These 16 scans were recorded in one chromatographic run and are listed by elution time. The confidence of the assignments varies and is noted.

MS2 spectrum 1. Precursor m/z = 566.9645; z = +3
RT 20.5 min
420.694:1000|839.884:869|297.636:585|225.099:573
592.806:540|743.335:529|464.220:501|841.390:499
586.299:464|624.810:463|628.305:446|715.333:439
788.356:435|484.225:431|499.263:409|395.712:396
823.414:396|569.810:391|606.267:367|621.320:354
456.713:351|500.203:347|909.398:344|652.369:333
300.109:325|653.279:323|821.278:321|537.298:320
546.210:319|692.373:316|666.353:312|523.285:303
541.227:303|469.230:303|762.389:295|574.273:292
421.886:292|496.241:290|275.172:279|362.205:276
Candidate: unknown

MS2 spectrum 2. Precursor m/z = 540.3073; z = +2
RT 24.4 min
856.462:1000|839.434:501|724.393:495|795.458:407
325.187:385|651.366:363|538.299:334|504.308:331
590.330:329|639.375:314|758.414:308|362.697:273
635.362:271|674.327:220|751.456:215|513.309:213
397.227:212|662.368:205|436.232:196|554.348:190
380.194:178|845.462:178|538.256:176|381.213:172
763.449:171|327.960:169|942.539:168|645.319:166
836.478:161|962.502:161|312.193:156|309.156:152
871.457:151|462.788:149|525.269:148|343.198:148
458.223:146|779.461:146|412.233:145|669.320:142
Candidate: KLDSALAYAK
Match probability: 25%
Other possibilities: n/a
Ion assignments:
381.21 y3

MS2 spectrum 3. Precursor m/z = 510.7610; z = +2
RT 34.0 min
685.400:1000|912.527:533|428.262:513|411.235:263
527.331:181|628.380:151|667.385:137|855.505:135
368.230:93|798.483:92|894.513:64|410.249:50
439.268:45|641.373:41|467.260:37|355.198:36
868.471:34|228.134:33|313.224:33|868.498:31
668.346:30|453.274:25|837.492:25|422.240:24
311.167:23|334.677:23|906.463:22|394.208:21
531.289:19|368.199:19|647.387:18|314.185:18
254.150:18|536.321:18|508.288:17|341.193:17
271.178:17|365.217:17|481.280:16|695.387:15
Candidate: no reliable match

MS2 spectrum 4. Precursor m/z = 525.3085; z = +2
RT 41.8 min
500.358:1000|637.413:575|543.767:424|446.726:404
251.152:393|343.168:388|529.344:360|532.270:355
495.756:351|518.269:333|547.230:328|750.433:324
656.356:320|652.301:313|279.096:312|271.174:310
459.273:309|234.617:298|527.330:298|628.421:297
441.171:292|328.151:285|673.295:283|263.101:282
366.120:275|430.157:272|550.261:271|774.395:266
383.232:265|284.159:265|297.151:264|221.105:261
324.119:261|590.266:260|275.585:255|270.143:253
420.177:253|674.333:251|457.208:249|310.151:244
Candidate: no peptide assigned

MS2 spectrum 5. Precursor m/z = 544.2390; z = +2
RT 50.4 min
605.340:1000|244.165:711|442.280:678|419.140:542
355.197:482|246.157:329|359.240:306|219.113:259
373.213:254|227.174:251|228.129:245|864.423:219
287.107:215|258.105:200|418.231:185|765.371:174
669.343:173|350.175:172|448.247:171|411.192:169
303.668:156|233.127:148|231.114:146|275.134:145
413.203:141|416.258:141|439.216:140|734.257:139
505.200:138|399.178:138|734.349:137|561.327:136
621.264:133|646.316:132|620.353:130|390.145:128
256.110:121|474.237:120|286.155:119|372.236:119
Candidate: (pyro)-QFC(cam)YM(ox)IAR
Match probability: 90%
Other possibilities: n/a
Cleavages seen: 3 of 7
Ion assignments:
246.16 y2
359.24 y3
669.34 y5
419.14 b3
442.28 y4-64
605.34 y5-64
765.37 y6-64
231.11 a2

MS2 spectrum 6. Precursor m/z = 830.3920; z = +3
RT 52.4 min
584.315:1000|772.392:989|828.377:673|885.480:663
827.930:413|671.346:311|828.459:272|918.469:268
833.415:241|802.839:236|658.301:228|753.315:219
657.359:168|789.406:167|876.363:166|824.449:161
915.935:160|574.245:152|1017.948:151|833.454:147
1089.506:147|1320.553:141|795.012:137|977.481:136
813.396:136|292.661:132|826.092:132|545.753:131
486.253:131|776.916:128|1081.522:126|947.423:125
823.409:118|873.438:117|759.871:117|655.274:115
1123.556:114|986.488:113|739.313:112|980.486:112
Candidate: IEENTAAM(ox)AAADDWVLTSPPAGSR
Match probability: 90%
Other possibilities: n/a
Cleavages seen: 8 of 23
Ion assignments:
584.32 y6
292.66 y6^2
671.35 y7
772.39 y8
885.48 y9
658.30 b6
876.36 b8
947.42 b9
1089.51 b11

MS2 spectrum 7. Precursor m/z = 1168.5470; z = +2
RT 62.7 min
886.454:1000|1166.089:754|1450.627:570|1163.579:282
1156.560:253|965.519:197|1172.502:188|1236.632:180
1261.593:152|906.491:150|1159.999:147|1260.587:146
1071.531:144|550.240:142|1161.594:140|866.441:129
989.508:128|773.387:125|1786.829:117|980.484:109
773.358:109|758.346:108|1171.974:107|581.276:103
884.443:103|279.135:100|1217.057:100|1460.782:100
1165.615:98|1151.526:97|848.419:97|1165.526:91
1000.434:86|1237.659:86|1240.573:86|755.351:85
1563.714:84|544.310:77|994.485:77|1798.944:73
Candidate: NISELSEIPDEDFPSIMPM(ox)R
Match probability: 30%
Other possibilities: NISELSEIPDEDFPSIM(ox)PMR (confidence 30%)
The site of the modification is ambiguous.
Ion assignments, taking the likeliest candidate:
550.24 y4
994.49 y8
1450.63 y12
1563.71 y13
773.36 b7
886.45 b8
1786.83 b16
755.35 b7-18

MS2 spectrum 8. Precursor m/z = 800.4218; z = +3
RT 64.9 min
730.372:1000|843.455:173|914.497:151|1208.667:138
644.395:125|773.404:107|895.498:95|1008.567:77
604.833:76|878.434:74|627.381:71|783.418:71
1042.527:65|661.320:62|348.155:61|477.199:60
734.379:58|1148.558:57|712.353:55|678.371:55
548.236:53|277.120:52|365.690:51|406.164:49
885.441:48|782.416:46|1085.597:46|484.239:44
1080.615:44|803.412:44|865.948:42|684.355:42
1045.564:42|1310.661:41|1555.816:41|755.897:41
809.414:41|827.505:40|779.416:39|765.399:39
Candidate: GILQQNQIIAEFEALPEQTQK picked at isotope +1
Match probability: 90%
Other possibilities: n/a
Cleavages seen: 6 of 20
Ion assignments:
730.37 y6
365.69 y6^2
843.46 y7
914.50 y8
782.42 b7
895.50 b8
1208.67 b11
1555.82 b14
277.12 internal EF
348.16 internal AEF
406.16 internal EFE
477.20 internal AEFE
783.42 b7 M+1

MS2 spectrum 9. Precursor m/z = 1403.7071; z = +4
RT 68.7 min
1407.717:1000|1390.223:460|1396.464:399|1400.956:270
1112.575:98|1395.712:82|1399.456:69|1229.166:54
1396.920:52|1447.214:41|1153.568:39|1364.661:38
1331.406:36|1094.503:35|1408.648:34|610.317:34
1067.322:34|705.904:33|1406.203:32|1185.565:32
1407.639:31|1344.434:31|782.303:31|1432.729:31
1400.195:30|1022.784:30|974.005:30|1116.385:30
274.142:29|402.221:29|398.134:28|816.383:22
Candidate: unassigned

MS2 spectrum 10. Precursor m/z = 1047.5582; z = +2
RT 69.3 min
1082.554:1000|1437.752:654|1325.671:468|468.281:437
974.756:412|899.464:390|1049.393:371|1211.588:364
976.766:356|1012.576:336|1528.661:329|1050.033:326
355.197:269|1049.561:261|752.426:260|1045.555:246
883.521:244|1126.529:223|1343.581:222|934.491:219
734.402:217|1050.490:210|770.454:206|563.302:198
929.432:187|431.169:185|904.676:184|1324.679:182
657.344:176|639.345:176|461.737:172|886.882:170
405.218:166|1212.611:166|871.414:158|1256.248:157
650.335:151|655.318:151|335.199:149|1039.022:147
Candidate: TLGTNAVLLEPIFSFSEQK
Match probability: 60%
Other possibilities: n/a
Ion assignments:
1082.55 y9
1211.59 y10
1324.68 y11
1437.75 y12
657.34 b7
770.45 b8
883.52 b9
1012.58 b10
355.20 b4-18
639.35 b7-18
752.43 b8-18

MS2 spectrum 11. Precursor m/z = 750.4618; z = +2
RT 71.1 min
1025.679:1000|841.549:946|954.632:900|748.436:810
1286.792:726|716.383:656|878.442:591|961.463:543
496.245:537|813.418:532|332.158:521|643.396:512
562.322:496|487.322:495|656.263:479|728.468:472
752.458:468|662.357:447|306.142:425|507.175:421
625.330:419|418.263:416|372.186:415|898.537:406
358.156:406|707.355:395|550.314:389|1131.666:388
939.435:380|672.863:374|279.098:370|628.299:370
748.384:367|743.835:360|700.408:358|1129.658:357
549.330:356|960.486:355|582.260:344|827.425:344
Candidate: TIPYALLLQVAGLK
Match probability: 90%
Other possibilities: n/a
Cleavages seen: 6 of 13
Ion assignments:
487.32 y5
728.47 y7
841.55 y8
954.63 y9
1025.68 y10
643.40 y12^2
332.16 internal PYA

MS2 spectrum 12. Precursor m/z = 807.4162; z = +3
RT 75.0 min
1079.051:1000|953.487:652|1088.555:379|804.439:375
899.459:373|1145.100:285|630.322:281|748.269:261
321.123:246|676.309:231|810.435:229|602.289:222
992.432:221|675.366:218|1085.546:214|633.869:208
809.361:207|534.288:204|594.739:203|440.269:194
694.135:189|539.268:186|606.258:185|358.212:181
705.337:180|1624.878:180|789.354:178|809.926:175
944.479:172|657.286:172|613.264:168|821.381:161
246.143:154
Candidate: no reliable match

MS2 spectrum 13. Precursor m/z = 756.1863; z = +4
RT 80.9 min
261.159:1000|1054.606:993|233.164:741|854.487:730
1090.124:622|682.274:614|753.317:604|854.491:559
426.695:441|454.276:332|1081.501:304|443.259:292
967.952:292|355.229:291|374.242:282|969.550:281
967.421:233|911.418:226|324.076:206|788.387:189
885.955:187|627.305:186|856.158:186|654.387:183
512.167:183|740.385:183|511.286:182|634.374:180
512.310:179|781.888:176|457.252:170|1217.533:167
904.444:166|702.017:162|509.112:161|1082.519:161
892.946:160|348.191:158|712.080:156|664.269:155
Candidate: FLLSPTALAGIVTLLHAC(cam)LDM(ox)KPIILGK
Match probability: 60%
Other possibilities: n/a
Ion assignments:
969.55 y17^2
1054.61 y19^2
1090.12 y20^2
854.49 y24^3
261.16 b2
374.24 b3
443.26 b4-18
233.16 a2
511.29 internal PTALAG

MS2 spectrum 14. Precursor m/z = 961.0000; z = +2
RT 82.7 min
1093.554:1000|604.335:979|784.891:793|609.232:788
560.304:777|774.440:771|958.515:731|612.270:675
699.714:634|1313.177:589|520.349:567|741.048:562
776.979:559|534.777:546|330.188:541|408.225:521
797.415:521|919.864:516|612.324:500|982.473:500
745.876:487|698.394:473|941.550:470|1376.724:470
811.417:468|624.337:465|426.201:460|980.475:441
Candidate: no peptide assigned

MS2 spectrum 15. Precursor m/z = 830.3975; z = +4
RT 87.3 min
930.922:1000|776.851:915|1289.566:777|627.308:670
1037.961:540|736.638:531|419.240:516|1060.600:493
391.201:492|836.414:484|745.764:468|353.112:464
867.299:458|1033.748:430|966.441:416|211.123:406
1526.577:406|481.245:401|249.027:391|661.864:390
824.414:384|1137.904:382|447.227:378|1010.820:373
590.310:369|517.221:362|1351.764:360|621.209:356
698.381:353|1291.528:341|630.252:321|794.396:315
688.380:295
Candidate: no confident match

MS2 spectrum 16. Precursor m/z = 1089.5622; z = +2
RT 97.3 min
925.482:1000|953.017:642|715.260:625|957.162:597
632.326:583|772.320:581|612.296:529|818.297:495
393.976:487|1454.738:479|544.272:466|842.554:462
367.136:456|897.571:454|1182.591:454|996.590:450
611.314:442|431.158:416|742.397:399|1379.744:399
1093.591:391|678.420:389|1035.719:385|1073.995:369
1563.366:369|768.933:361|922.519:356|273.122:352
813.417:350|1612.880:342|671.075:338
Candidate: DASPAGLLSIADETLTEFISK
Match probability: 75%
Other possibilities: n/a
Ion assignments:
1182.59 y10
953.02 y18^2
612.30 b7
1454.74 b15

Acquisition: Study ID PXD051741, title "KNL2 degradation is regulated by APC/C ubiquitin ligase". Species of origin: Arabidopsis thaliana. Experimental condition: extract: IgG bead affinity purification, in-gel tryptic digest. The protease used was trypsin. Data were collected on maXis.